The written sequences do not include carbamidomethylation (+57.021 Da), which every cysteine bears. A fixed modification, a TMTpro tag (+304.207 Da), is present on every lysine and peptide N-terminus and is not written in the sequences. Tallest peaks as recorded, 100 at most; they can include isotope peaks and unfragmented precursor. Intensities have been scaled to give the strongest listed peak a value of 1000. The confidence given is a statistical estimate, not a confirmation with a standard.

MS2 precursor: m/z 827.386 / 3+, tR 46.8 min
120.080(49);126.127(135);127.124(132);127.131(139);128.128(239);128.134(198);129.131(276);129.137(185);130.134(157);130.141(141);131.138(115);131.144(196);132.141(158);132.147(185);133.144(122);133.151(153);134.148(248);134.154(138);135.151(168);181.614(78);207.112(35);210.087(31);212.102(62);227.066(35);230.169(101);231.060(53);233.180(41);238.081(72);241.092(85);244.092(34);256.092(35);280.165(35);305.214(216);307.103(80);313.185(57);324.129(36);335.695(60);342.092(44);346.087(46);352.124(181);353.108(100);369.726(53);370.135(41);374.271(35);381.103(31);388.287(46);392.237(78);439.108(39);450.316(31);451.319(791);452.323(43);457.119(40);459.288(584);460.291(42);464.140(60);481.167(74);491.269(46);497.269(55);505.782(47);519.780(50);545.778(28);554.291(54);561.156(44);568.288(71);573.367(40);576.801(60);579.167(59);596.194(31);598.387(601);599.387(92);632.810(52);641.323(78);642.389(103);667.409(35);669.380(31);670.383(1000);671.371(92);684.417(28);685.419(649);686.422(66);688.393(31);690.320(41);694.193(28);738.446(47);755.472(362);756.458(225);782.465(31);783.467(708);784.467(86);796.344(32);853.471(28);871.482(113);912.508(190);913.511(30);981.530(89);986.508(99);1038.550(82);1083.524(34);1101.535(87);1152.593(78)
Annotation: 451.319 [y1 +K] | 598.387 [y2 +F] | 685.419 [y3 +S] | 756.458 [y4 +A] | 871.482 [y5 +D] | 986.508 [y6 +D] | 1101.535 [y7 +D] | 459.288 [b2 +PG] | 670.383 [b4 +PN] | 783.467 [b5 +I] | 912.508 [b6 +E] | 667.409 [y3-18] | 738.446 [y4-18] | 369.726 [y4-18(2+)] | 853.471 [y5-18] | 1083.524 [y7-18] | 981.530 [b7-98] | 1038.550 [b8-98] | 1152.593 [b9-98] | 374.271 [a1] | 642.389 [a4] | 755.472 [a5] | 212.102 [int(PN)] | 231.060 [int(DD)] | 244.092 [int(NE)] | 346.087 [int(DDD)] | 120.080 [imm F] | 305.214 [whole tag] | 126.127 [tag reporter] | 127.124 [tag reporter] | 127.131 [tag reporter] | 128.128 [tag reporter] | 128.134 [tag reporter] | 129.131 [tag reporter] | 129.137 [tag reporter] | 130.134 [tag reporter] | 130.141 [tag reporter] | 131.138 [tag reporter] | 131.144 [tag reporter] | 132.141 [tag reporter] | 132.147 [tag reporter] | 133.144 [tag reporter] | 133.151 [tag reporter] | 134.148 [tag reporter] | 134.154 [tag reporter] | 135.151 [tag reporter] | 452.323 [y1+i] | 460.291 [b2+i] | 599.387 [y2+i] | 686.422 [y3+i] | 784.467 [b5+i] | 913.511 [b6+i]
Leading candidate: PGPNIES(ph)GNEDDDASFK, 0.99
PTMs: phosphorylation on S7 | Monoisotopic mass: 2479.1401 Da | Taxon: Homo sapiens | Stretches of unproven order: P1-G2, P3-N4, S7-E10

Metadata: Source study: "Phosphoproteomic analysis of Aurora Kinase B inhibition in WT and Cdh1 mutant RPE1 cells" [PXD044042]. Sample from Homo sapiens. Recorded for this sample: strain: RPE1; material: cells; tmt mix: wild type and Cdh1 mutant, barasertib and untreated. The digestion used trypsin. Acquisition: HCD on Orbitrap Eclipse.